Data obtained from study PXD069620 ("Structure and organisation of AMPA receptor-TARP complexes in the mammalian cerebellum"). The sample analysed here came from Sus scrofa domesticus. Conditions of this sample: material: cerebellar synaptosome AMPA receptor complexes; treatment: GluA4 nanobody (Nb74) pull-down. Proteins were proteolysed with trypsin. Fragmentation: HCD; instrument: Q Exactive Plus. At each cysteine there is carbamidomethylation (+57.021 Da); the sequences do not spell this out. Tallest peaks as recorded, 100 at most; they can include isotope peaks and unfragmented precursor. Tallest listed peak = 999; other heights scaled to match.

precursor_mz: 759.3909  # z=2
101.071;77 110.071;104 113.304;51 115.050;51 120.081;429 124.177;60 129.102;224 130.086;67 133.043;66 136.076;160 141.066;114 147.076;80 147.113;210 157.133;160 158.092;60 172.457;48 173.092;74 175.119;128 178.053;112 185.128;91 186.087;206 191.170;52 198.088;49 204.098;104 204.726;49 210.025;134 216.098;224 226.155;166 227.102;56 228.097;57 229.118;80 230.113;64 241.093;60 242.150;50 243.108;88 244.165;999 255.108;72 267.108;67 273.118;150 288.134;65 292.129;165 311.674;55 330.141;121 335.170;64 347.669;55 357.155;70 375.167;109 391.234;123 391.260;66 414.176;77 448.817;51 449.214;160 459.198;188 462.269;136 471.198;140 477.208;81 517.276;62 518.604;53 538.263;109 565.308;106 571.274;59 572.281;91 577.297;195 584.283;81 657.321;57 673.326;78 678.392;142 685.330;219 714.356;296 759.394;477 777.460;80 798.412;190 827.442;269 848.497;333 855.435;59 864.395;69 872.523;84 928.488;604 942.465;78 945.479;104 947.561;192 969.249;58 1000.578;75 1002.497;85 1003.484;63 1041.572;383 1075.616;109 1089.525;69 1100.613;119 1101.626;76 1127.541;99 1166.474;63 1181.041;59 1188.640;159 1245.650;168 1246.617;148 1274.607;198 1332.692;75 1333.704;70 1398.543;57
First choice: GGASGFLTLHN(deam)AFPK
Conf.: high
Calculated monoisotopic mass: 1516.7674 Da
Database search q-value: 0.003
Neutral mass: 1516.767 Da
Annotation:
imm(H) 110.07
b2 115.05
imm(F) 120.08
y1-H2O 129.10
y1-NH3 130.09
y1 147.11
a3 158.09
b3 186.09
int GAS-H2O 198.09
int GAS 216.10
y2-H2O 226.16
y2 244.17
b4-H2O 255.11
b4 273.12
int SGF 292.13
b5 330.14
y3 391.23
a6 449.21
b6-H2O 459.20
y4 462.27
int HN(deam)AF 471.20
b6 477.21
b7-H2O 572.28
y5 577.30
b8-H2O 673.33
y6 714.36
p++ 759.39
y7 827.44
y8 928.49
y9 1041.57
b12 1127.54
y10 1188.64
y11 1245.65
a13 1246.62
b13 1274.61
y12 1332.69
y12 isotope 1333.70